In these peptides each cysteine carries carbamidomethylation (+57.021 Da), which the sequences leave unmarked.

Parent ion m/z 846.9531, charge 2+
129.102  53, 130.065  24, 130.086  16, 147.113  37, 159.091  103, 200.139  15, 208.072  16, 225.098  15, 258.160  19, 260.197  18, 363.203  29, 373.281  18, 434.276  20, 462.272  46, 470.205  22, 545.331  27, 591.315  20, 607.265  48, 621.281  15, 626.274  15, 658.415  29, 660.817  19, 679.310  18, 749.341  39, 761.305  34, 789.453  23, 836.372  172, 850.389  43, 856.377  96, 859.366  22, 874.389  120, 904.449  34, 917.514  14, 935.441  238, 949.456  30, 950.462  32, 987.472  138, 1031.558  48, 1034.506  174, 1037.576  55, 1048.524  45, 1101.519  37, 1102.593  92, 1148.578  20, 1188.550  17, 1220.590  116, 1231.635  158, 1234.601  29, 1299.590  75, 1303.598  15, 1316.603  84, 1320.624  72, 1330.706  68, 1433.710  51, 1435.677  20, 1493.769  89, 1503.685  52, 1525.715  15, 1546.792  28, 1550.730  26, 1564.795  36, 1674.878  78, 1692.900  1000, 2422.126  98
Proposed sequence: KAYVEANQMLGDLIK (confidence 99%)
Modifications: none | Theoretical neutral mass: 1691.8916 Da | Matched intensity: 49% | Bonds covered: 13 of 14 | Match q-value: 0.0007 | Organism: Homo sapiens | Measured neutral mass: 1691.892 Da
Marked peaks: y1-H2O = 129.102 | y1-NH3 = 130.086 | y1 = 147.113 | b2 = 200.139 | y2 = 260.197 | b3 = 363.203 | y3 = 373.281 | a4 = 434.276 | b4 = 462.272 | y5 = 545.331 | b5 = 591.315 | y6 = 658.415 | b12^2 = 660.817 | y7 = 789.453 | b8 = 904.449 | y8 = 917.514 | y9 = 1031.558 | y10 = 1102.593 | b10 = 1148.578 | y11 = 1231.635 | b12-NH3 = 1303.598 | b12 = 1320.624 | y12 = 1330.706 | b13 = 1433.710 | y13 = 1493.769 | b14 = 1546.792 | y14 = 1564.795 | precursor = 1692.900

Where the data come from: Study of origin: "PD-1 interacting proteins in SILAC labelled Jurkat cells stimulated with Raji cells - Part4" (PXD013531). Source organism: Homo sapiens. Recorded for this sample: strain: Jurkat T cells with heavy-labelled Raji B cells; material: PD-1-OST affinity-purified complexes from cell lysate; extract: Strep-Tactin affinity purification. Proteolytic enzyme: trypsin. Instrument of acquisition: Orbitrap Fusion Lumos. Multiply charged fragments may be listed at their singly charged m/z, since the data were charge-deconvoluted.